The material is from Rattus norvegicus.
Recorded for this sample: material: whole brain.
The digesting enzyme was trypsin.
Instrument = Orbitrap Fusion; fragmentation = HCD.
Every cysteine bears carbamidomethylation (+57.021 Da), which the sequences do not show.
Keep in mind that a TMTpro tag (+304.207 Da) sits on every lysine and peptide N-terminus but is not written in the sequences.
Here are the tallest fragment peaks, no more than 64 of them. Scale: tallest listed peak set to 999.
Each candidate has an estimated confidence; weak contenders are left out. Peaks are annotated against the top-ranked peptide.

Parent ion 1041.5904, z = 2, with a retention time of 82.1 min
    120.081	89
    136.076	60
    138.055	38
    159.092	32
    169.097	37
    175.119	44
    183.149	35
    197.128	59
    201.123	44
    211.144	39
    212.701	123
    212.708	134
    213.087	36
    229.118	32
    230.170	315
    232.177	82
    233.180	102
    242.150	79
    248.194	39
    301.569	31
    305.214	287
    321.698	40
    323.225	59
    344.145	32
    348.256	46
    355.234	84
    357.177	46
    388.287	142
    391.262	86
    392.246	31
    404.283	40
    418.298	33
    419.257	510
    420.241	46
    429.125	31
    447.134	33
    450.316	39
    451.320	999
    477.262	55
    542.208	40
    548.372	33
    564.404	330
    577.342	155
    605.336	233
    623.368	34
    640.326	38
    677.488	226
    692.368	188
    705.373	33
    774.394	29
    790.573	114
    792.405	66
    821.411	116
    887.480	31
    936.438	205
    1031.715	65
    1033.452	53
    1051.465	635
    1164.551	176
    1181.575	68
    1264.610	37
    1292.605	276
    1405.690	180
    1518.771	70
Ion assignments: 451.320 y1 +K | 564.404 y2 +I | 677.488 y3 +L | 790.573 y4 +L | 1031.715 y6 +LQ | 419.257 b1 +N | 605.336 b2 +W | 692.368 b3 +S | 821.411 b4 +E | 936.438 b5 +D | 1051.465 b6 +D | 1164.551 b7 +L | 1292.605 b8 +Q | 1405.690 b9 +L | 1518.771 b10 +L | 1033.452 b6-H2O | 391.262 a1 | 577.342 a2 | 1264.610 a8 | 201.123 int. DL-CO | 229.118 int. DL | 242.150 int. LQ | 344.145 int. DDL | 355.234 int. LQL | 357.177 int. DLQ | 447.134 int. SEDD | 159.092 imm W | 305.214 tag ion
Proposed peptide: NWSEDDLQLLIK
Assignment confidence: very strong
Mods: only the fixed ones
Monoisotopic mass: 2081.1654 Da
Intensity explained: 71%
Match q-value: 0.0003
Order not fixed by the main ion series: none